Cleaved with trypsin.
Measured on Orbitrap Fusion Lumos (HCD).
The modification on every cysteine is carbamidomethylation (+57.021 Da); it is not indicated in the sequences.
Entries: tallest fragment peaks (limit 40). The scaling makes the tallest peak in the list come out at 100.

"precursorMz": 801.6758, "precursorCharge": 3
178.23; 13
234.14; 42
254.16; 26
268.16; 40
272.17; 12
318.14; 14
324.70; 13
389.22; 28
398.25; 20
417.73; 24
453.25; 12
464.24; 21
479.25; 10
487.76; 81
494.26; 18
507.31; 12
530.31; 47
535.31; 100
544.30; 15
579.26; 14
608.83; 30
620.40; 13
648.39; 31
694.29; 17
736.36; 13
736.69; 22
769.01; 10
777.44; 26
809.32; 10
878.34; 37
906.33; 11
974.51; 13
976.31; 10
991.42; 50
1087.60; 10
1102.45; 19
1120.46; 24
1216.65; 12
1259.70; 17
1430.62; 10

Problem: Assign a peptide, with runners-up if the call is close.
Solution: {"RQLHIEGAS(+79.97)LELS(+79.97)DDDTESK": 0.99}

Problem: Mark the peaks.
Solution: 234.14 -> y2, 268.16 -> b4++, 324.70 -> b5++, 389.22 -> b6++, 398.25 -> b3, 417.73 -> b7++, 453.25 -> b8++, 464.24 -> y4, 487.76 -> b9-H3PO4++, 507.31 -> a4, 535.31 -> b4, 544.30 -> b10-H3PO4++, 579.26 -> y5, 608.83 -> b11-H3PO4++, 620.40 -> a5, 648.39 -> b5, 694.29 -> y6, 769.01 -> p-H3PO4+++, 777.44 -> b6, 809.32 -> y7, 878.34 -> y8-H3PO4, 974.51 -> b9-H3PO4, 976.31 -> y8, 991.42 -> y9-H3PO4, 1087.60 -> b10-H3PO4, 1120.46 -> y10-H3PO4, 1216.65 -> b11-H3PO4

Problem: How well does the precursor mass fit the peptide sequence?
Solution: The m/z calculates to 801.6753, so the error is +0.7 ppm.

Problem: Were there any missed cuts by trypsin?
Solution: Yes, 1: after R1.